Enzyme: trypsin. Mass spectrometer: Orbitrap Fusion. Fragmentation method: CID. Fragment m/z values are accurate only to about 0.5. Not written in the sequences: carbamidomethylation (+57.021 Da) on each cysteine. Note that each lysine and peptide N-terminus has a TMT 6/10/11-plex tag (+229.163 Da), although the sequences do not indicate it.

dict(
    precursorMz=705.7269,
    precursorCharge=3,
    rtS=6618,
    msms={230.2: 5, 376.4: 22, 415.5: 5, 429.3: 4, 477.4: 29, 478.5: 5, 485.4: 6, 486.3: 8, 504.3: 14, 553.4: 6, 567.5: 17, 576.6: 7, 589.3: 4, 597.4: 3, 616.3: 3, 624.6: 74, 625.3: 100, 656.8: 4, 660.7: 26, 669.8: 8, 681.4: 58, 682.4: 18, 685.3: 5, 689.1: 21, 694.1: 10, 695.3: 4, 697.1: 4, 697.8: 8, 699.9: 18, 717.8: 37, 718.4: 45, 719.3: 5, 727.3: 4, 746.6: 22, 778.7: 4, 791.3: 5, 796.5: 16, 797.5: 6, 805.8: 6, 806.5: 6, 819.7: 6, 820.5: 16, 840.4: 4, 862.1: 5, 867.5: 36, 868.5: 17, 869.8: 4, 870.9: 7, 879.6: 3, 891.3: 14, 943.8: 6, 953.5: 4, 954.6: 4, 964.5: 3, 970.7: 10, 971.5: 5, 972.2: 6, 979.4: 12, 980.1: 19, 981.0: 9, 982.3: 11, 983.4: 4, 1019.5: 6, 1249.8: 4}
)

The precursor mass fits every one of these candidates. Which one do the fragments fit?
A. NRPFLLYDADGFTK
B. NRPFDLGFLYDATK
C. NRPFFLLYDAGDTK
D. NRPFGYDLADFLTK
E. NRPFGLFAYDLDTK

NRPFLLYDADGFTK, option A.

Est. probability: 0.99
Interpreted peaks: 625.3 [b8²⁺] | 681.4 [y4] | 718.4 [b10²⁺] | 867.5 [y6] | 477.4 [y2] | 660.7 [b9²⁺] | 746.6 [b11²⁺] | 376.4 [y1] | 682.4 [y4 iso1] | 699.9 [precursor-H2O³⁺] | 868.5 [y6 iso1] | 567.5 [b7²⁺] | 796.5 [y5] | 970.7 [b6] | 797.5 [y5 iso1] | 971.5 [b6 iso1] | 478.5 [y2 iso1] | 953.5 [b6-NH3] | 429.3 [b5²⁺] | 964.5 [y7-H2O] | 597.4 [b3]